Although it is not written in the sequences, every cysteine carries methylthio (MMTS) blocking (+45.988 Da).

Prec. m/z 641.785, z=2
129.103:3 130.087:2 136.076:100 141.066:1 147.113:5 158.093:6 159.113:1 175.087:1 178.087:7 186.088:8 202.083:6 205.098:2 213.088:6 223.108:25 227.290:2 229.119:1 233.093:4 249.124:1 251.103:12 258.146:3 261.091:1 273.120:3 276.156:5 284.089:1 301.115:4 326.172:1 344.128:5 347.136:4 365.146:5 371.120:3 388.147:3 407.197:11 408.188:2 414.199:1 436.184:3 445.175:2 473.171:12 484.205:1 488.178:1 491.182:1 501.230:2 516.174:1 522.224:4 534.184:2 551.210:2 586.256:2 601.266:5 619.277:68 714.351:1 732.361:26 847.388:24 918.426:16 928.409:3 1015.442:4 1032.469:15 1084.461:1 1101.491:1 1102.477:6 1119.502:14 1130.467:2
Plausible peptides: {"YSNADLPDMEK": "secure"}
Chemical formula: C54H83N13O21S
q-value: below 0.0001
Measured neutral mass: 1281.555 Da
Order taken from the database: none
Interpreted peaks: immonium Y 136.08, y5 619.28, y6 732.36, a2 223.11, y7 847.39, y8 918.43, y9 1032.47, y10 1119.50, internal PDME 473.17, b2 251.10, y3 407.20, internal NA 186.09, y10-NH3 1102.48, internal SN 202.08, internal PD 213.09, internal NA-CO 158.09, b3 365.15, y1 147.11, y5-H2O 601.27, internal PDM 344.13, y2 276.16, y4 522.22, internal NAD 301.12, b3-H2O 347.14, y9-NH3 1015.44, b2-H2O 233.09, internal SNAD 388.15, y2-H2O 258.15, internal SNA 273.12, y1-H2O 129.10, b4 436.18, y1-NH3 130.09, b5 551.21, b5-NH3 534.18, a4 408.19, y10-H2O 1101.49, internal ME 261.09, internal NADL 414.20, internal DLP 326.17, y6-H2O 714.35, internal DL 229.12

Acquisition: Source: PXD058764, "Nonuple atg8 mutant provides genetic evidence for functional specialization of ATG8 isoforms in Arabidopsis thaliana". Sample origin: Arabidopsis thaliana. Recorded for this sample: strain: Col-0; material: seedlings, 7-day-old; extract: streptavidin pull-down of biotinylated proteins, on-bead trypsin digest. The digest was prepared with trypsin. The instrument in this experiment was Orbitrap Exploris 480; ions were fragmented by HCD.